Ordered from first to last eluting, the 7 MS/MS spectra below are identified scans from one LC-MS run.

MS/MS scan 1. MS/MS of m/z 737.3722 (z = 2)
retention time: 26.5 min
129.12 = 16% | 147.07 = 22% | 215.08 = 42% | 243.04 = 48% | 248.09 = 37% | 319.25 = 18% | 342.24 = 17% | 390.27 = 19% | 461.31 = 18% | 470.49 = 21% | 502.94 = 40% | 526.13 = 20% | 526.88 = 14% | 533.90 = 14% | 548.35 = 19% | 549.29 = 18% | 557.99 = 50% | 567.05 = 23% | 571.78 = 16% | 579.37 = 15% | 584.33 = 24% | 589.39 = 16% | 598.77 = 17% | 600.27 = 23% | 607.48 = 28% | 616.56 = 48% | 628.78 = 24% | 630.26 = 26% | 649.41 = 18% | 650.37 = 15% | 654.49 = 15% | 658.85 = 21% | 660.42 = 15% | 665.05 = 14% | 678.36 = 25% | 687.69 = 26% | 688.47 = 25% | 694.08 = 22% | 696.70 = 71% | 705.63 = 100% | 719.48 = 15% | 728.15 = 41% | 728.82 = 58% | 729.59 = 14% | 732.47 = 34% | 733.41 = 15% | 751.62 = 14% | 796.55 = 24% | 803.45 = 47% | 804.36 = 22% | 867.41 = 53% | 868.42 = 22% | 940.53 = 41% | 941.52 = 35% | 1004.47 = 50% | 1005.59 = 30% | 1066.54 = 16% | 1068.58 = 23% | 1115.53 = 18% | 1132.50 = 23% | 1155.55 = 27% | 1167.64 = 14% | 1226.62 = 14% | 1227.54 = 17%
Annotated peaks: y1 +K = 147.07; y2 +T = 248.09; y3 +A = 319.25; y4 +A = 390.27; y5 +A = 461.31; y6 +S = 548.35; y7 +T = 649.41; y9 +AM(+15.99) = 867.41; y10 +H = 1004.47; y10++ = 502.94; y11 +Q = 1132.50; y11++ = 567.05; y12++ +V = 616.56; b2 +EI = 243.04; b3 +V = 342.24; b6 +QHA = 678.36; b11 = 1155.55; b12 +A = 1226.62; y1-H2O = 129.12; y11-NH3 = 1115.53; b5-H2O = 589.39; b6-H2O = 660.42; b10-H2O = 1066.54; a2 = 215.08; a5 = 579.37; y12-H2O++ or b5 = 607.48; precursor-H2O++ = 728.82; y9 isotope = 868.42; y10 isotope = 1005.59
Top hit: EIVQHAM(+15.99)TSAAATK (confidence 99%)

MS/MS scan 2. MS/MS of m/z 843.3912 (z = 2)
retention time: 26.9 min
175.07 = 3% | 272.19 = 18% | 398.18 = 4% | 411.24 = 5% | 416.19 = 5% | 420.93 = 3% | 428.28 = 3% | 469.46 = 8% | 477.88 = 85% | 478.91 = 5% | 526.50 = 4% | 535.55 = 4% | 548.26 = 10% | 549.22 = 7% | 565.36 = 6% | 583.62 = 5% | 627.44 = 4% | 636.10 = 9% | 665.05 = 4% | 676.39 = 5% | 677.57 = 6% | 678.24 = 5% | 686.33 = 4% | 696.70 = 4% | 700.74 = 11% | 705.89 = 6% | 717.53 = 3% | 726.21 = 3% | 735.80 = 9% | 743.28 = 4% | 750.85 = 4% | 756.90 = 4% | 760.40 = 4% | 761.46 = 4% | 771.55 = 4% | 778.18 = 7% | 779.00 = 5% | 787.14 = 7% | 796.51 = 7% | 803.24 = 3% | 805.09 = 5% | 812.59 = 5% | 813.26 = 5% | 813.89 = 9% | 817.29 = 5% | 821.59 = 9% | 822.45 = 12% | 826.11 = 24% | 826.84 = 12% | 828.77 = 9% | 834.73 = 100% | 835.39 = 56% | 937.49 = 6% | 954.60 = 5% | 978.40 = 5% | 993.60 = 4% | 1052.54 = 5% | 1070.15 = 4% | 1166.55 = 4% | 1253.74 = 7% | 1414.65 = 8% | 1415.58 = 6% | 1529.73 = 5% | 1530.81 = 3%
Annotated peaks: y1 +R = 175.07; y2 +P = 272.19; y3 +R = 428.28; y4 +H = 565.36; y7 +NFQ = 954.60; y7++ = 477.88; y10++ +SND = 636.10; y11++ +T = 686.33; b4 = 416.19; b9 = 993.60; b12 +QHR = 1414.65; y3-NH3 = 411.24; y4-NH3 = 548.26; y5-NH3 = 676.39; y6-H2O = 822.45; y7-NH3 = 937.49; y8-NH3 = 1052.54; y9-NH3 = 1166.55; y10-NH3 = 1253.74; b4-H2O = 398.18; precursor-H2O++ = 834.73; b12 isotope = 1415.58
Top hit: (+42.01)-ASNTSNDNFQHRPR (confidence 99%)

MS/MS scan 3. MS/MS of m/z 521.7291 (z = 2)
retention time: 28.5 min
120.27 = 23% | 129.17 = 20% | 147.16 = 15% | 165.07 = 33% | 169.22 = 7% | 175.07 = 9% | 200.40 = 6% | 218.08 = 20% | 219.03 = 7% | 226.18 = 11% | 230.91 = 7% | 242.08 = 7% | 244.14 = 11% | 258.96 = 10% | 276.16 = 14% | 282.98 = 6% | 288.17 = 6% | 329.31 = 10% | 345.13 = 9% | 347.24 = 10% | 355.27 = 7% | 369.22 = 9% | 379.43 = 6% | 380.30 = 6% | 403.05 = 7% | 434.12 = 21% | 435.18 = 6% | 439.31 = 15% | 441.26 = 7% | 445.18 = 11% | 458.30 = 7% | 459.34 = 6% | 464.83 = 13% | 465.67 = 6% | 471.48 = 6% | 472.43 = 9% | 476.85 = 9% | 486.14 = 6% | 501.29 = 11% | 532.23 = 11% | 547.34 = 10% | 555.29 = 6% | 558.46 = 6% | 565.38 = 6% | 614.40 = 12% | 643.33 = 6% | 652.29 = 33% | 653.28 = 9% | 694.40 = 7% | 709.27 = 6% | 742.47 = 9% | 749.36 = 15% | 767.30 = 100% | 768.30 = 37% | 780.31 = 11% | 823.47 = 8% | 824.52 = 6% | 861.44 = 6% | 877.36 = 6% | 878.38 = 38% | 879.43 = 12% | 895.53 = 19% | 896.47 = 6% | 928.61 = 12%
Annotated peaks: y1 +K = 147.16; y2 +A = 218.08; y3 +E = 347.24; y4 +S = 434.12; y5 +M = 565.38; y6 +S = 652.29; y7 +D = 767.30; y8 +Q = 895.53; b2 +FQ = 276.16; y1-H2O = 129.17; y7-H2O = 749.36; y8-H2O = 877.36; y8-H2O++ = 439.31; b8-H2O or y8-NH3 = 878.38; y4 isotope = 435.18; y6 isotope = 653.28; y7 isotope = 768.30
Top hit: FQDSMSEAK (confidence 99%)

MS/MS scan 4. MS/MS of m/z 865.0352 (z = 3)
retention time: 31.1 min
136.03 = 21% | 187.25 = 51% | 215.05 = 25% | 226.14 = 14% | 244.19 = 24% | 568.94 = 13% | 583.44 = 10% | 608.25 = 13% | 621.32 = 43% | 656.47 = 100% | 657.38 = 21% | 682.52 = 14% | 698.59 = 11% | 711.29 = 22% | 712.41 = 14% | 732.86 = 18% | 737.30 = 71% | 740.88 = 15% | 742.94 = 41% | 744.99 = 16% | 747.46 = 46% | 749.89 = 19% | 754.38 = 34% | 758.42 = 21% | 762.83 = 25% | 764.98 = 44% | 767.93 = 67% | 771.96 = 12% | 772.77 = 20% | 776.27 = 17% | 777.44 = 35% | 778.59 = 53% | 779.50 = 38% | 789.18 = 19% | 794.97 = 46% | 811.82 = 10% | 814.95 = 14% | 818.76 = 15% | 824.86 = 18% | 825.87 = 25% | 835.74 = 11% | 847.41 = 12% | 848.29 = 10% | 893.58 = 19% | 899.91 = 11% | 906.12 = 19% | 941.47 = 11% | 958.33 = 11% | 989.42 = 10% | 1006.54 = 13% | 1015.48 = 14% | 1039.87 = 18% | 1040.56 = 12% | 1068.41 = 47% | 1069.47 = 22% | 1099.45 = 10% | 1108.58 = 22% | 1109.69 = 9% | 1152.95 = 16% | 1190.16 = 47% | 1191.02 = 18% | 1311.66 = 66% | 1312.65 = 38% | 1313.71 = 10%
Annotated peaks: y2 +PK = 244.19; y8 = 989.42; y11 +PPK = 1311.66; y11++ = 656.47; y14++ +EDD = 835.74; y15++ +D = 893.58; y16++ +E = 958.33; y17++ +D = 1015.48; y19++ +GE = 1108.58; y20++ +Y = 1190.16; b2 +TL = 215.05; y2-H2O = 226.14; y17-H2O++ = 1006.54; a2 or y3++ = 187.25; y9-H2O or y19-H2O++ = 1099.45; imm(Y) = 136.03; y11 isotope = 1312.65
Top hit: TLYGEDEDEDDPPKNNC(+57.02)VEEPK (confidence 99%)

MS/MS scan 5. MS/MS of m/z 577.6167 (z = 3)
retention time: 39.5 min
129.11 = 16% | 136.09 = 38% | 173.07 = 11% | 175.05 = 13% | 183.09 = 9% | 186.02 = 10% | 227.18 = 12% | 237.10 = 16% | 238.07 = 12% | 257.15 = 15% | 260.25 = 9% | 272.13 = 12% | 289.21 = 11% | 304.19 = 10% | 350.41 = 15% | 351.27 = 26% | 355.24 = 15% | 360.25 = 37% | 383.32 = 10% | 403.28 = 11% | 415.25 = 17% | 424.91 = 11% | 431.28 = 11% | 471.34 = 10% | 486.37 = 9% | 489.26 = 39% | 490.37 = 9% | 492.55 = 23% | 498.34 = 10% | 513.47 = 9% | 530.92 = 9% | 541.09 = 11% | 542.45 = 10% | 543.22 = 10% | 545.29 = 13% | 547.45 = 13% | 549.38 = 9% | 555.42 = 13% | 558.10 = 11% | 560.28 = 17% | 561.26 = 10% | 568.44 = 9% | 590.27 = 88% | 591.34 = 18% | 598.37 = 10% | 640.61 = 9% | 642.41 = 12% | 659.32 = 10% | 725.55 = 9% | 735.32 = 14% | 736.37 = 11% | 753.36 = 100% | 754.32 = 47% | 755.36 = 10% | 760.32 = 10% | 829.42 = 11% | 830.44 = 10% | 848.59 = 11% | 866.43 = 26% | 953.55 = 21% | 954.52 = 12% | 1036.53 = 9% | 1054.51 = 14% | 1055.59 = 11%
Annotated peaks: y1 +R = 175.05; y2 +N = 289.21; y3 +A = 360.25; y4 +E = 489.26; y5 +T = 590.27; y6 +Y = 753.36; y7 +L = 866.43; y8 +S = 953.55; y9 +T = 1054.51; b2 +AG = 129.11; b3 +Q = 257.15; y2-NH3 = 272.13; y6-H2O = 735.32; b6-H2O = 560.28; b7-H2O = 659.32; imm(Y) = 136.09; y4 isotope = 490.37; y5 isotope = 591.34; y6 isotope = 754.32; y8 isotope = 954.52; y9 isotope = 1055.59
Top hit: AGQYGTVTSLYTEANR (confidence 99%)

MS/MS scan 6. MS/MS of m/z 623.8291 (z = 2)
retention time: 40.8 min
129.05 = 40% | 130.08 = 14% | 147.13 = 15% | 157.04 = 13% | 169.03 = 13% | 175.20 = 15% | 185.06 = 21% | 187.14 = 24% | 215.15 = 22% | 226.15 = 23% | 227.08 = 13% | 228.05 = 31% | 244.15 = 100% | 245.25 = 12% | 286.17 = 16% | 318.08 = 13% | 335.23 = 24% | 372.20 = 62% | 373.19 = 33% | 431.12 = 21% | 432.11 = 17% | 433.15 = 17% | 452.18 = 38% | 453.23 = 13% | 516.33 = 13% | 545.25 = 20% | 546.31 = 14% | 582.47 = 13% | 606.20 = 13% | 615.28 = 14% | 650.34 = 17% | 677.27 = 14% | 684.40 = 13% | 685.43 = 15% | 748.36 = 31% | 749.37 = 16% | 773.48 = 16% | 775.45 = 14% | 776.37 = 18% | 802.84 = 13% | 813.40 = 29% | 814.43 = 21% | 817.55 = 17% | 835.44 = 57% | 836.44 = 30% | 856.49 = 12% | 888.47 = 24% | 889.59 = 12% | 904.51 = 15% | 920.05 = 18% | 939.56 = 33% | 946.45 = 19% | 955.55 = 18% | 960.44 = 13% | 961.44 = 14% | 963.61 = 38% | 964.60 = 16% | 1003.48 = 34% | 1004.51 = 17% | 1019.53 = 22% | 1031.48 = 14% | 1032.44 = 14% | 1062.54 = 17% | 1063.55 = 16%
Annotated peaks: y1 +K = 147.13; y2 +P = 244.15; y4 +WD = 545.25; y6 +LD = 773.48; y8 +VM(+15.99) = 1019.53; b2 +VK = 228.05; b7 = 888.47; b8 +D = 1003.48; y1-H2O = 129.05; y2-H2O = 226.15; b6-H2O = 684.40; b6-NH3 = 685.43; b7 isotope = 889.59; b8 isotope = 1004.51
Top hit: VKVM(+15.99)LDWDPK (confidence 99%)

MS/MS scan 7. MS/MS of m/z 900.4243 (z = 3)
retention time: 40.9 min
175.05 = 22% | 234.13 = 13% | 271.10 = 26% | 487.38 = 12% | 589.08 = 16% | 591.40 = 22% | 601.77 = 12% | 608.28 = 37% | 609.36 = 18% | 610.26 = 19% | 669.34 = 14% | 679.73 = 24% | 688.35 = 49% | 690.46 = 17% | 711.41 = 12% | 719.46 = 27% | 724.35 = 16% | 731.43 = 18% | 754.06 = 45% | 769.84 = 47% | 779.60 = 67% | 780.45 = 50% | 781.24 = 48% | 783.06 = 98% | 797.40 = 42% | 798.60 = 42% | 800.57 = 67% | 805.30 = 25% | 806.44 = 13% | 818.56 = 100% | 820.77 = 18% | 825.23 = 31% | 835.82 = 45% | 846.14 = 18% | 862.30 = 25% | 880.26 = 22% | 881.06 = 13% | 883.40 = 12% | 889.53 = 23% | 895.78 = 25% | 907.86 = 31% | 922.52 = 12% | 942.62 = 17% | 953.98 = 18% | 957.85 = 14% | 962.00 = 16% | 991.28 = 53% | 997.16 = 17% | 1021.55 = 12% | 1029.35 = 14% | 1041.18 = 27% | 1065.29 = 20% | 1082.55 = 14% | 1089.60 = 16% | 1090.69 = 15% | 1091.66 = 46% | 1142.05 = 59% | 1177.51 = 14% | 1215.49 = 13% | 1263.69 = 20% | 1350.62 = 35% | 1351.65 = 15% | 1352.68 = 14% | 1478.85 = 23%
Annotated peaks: y1 +R = 175.05; y5 = 591.40; y6 +V = 690.46; y7 +D = 805.30; y8 +H = 942.62; y9 +F = 1089.60; y10++ +S = 589.08; y12 +SS = 1350.62; y13 +Q = 1478.85; y15++ +GI = 825.23; y18++ +SEQ = 997.16; y22++ = 1215.49; b3 +GVN = 271.10; y7 isotope = 806.44; y12 isotope = 1351.65
Top hit: GVNFTTSSEQGIQSSSFHDVTTVDR (confidence 99%)

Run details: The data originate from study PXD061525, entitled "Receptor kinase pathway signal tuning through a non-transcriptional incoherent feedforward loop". The material is from Arabidopsis thaliana. Enzyme used for proteolysis: trypsin. The instrument used was Orbitrap Fusion. Fragment m/z values are accurate only to about 0.5.